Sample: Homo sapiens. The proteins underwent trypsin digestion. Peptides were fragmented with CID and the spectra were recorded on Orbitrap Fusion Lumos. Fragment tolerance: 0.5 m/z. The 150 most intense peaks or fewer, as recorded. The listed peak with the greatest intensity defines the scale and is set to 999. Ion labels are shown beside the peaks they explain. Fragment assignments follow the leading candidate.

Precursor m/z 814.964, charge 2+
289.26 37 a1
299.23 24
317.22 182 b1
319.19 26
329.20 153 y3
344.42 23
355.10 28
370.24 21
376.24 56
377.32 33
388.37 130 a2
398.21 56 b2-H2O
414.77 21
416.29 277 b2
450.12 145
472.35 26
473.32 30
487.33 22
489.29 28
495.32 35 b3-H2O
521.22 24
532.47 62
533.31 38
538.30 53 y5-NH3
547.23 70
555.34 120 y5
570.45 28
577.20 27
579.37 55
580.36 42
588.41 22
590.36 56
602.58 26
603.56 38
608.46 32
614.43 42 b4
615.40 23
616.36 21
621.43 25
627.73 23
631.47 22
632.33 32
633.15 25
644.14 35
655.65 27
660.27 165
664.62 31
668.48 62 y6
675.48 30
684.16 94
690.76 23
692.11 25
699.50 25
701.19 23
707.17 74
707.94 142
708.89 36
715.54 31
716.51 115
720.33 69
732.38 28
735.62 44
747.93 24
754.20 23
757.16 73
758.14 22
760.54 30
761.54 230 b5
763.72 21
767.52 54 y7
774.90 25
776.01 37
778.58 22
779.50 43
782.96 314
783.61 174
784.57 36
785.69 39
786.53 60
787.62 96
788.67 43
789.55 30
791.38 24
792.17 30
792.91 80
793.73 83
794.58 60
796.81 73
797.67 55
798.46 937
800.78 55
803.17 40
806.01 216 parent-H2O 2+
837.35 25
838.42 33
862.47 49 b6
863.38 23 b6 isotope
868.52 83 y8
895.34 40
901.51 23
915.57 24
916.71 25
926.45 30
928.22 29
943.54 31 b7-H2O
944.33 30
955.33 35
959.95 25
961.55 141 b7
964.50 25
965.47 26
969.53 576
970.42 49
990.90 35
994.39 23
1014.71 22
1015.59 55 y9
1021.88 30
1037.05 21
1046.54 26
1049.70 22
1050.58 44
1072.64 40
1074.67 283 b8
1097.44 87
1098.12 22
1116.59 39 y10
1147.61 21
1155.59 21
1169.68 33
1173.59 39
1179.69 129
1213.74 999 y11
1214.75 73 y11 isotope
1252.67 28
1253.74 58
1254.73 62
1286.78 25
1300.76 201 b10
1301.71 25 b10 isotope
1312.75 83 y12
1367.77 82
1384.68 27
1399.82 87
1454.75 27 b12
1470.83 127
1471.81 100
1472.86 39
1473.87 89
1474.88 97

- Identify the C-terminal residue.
  Arginine, written R.

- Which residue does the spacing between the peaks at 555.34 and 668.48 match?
  Difference 113.14, in line with leucine or isoleucine (L/I) (residue mass 113.08).

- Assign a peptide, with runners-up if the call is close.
  * (+229.16)-SVPTFTVIPEGPR, firm, 99%

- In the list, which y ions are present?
  y3, y5, y6, y7, y8, y9, y10, y11 and y12.